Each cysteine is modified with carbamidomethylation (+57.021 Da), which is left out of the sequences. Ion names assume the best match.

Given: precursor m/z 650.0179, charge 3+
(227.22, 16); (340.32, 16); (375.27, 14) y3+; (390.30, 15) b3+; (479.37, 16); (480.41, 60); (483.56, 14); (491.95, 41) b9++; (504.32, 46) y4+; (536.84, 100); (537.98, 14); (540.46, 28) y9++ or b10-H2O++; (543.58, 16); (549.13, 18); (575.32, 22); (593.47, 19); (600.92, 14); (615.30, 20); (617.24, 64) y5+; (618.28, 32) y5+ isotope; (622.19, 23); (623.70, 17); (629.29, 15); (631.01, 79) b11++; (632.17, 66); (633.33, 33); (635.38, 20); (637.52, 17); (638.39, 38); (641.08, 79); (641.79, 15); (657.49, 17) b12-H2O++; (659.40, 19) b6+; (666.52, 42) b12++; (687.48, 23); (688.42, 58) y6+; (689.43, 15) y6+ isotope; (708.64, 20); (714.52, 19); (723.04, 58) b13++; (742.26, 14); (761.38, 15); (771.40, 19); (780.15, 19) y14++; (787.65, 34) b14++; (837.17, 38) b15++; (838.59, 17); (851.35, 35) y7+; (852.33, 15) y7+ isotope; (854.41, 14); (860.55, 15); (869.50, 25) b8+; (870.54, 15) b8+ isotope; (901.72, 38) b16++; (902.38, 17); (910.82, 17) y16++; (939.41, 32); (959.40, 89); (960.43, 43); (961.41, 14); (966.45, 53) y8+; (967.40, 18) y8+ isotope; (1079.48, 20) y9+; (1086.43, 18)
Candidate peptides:
#1 KNFPATPLLDYAIEVEK 99%
Error: -1.8 ppm
Cleavages seen: 12 of 16
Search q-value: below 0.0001
Measured neutral mass: 1947.032 Da

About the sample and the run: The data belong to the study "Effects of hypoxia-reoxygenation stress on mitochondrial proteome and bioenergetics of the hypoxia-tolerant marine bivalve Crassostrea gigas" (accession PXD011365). organism=Magallana gigas. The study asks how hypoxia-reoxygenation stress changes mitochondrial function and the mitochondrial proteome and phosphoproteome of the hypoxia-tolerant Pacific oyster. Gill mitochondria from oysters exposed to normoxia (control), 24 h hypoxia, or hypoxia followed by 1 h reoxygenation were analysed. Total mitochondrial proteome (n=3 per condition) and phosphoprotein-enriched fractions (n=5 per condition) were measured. Sample conditions: material: gill mitochondria; extract: phosphoprotein-enriched mitochondrial proteins. The protein sample was treated with trypsin for digestion. MS2 fragmentation method: CID. Fragment m/z values are accurate only to about 0.5.